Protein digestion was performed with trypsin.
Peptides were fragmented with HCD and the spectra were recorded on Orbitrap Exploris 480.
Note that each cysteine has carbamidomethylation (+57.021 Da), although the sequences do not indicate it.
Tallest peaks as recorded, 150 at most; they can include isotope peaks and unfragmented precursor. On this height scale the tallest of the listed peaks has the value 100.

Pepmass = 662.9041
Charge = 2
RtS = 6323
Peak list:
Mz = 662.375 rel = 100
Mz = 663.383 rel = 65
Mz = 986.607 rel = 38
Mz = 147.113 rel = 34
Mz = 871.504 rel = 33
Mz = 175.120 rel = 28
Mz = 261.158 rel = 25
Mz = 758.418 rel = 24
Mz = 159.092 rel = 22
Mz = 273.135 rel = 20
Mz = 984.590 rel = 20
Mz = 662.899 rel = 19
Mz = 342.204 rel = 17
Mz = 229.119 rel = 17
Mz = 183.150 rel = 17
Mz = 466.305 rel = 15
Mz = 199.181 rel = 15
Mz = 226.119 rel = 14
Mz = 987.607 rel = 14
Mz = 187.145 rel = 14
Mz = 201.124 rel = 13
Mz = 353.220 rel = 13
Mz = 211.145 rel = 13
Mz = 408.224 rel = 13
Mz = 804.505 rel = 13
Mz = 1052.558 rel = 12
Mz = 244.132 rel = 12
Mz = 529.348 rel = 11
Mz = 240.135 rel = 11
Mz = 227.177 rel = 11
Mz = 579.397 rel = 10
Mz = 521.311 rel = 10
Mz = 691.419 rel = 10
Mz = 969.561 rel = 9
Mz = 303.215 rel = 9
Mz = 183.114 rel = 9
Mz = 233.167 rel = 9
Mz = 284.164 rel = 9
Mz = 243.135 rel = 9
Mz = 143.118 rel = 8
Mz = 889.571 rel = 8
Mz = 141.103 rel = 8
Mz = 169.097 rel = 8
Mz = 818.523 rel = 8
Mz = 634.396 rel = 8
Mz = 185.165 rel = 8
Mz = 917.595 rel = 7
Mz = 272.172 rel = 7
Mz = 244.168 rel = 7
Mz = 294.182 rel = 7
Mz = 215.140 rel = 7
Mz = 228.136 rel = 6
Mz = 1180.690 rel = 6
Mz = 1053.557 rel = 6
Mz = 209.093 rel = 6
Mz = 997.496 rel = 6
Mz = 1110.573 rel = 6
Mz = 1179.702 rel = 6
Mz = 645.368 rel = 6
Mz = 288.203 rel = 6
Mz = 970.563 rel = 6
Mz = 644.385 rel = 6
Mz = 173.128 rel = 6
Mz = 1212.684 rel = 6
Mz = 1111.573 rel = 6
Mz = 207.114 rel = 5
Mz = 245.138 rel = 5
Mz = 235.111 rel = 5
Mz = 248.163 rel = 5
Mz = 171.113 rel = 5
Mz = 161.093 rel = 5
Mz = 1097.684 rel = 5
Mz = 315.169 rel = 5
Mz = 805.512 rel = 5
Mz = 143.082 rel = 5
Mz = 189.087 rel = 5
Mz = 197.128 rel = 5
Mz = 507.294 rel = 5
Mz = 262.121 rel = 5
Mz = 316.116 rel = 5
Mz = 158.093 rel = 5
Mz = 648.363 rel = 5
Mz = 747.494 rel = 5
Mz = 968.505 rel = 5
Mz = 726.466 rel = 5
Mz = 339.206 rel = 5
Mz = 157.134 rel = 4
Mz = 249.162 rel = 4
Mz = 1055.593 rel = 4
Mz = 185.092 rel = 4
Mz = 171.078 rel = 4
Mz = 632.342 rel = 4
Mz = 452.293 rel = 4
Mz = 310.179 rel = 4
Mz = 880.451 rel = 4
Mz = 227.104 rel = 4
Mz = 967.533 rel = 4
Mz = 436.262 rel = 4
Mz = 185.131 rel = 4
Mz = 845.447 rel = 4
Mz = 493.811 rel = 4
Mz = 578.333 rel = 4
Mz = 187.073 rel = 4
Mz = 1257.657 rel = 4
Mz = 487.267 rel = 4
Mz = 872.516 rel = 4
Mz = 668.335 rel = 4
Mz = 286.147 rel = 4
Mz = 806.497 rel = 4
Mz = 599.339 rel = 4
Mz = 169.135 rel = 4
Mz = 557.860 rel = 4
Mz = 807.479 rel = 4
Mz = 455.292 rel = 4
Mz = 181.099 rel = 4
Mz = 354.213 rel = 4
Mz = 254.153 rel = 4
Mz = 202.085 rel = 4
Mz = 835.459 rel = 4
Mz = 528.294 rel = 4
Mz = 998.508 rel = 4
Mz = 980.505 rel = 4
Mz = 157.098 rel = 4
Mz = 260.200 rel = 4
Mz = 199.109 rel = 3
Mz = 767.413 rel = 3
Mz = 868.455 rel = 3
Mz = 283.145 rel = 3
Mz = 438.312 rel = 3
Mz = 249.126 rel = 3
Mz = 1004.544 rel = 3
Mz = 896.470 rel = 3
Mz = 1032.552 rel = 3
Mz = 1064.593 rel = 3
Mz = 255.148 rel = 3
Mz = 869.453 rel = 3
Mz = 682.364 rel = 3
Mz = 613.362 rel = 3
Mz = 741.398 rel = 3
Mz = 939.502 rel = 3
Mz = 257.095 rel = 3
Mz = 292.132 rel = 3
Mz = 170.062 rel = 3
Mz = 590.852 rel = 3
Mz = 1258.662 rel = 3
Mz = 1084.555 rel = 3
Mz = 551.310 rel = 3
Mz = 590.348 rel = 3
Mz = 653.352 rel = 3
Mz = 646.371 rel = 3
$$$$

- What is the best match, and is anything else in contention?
  (-17.03)-QVKPAALLLFNK 0.99

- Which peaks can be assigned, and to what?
  147.113 → y1
261.158 → y2
408.224 → y3
521.311 → y4
634.396 → y5
747.494 → y6
818.523 → y7
889.571 → y8
986.607 → y9
493.811 → y9²⁺
557.860 → y10²⁺
339.206 → b3
436.262 → b4
507.294 → b5
578.333 → b6
691.419 → b7
804.505 → b8
917.595 → b9
244.132 → y2-NH3
969.561 → y9-NH3
1097.684 → y10-NH3
183.114 → a2
240.135 → internal PAA
353.220 → internal PAAL
466.305 → internal PAALL
805.512 → b8 iso1
970.563 → y9-NH3 iso1
987.607 → y9 iso1

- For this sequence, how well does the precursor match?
  Using the theoretical m/z of 662.9030, one obtains an error of +1.7 ppm.

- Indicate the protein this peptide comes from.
  Yellow-f2 (H9B426), residues 154 to 165.